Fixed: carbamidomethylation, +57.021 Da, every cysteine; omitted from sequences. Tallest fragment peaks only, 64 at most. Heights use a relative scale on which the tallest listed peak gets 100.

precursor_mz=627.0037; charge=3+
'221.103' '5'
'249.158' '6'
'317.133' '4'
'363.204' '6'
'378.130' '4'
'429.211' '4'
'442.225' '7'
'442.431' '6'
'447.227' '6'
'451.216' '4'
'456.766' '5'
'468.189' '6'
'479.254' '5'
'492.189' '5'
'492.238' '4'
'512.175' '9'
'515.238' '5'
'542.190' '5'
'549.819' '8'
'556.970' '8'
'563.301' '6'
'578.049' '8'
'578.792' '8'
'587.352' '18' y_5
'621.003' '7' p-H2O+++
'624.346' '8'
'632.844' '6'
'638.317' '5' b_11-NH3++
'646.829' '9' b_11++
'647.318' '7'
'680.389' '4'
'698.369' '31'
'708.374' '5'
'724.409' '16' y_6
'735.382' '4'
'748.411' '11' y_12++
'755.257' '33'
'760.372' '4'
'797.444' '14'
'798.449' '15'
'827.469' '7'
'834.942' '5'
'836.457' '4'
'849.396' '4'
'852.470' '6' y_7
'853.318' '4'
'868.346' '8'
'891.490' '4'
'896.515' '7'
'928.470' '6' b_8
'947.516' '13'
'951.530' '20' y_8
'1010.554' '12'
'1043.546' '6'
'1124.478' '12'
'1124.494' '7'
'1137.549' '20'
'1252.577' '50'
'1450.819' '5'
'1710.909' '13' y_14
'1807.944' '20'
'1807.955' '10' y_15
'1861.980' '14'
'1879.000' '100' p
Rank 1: APSQHIFFVQHIEAVR (confidence 0.90)
Chemical formula: C87H131N25O22; Error: -0.4 ppm; Share of listed intensity explained: 32%; Bonds covered: 7 of 15; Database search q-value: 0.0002; Protein match: 1-phosphatidylinositol 4,5-bisphosphate phosphodiesterase delta-3 (PLCD3, Q8N3E9); Location: 103-118; Precursor neutral mass: 1877.989 Da

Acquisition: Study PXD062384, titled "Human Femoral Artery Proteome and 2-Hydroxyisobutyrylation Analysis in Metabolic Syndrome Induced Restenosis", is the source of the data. Source organism: Homo sapiens. The protease here was trypsin. The mass spectrometer used for acquisition was timsTOF Pro. Multiply charged fragments may be listed at their singly charged m/z, since the data were charge-deconvoluted.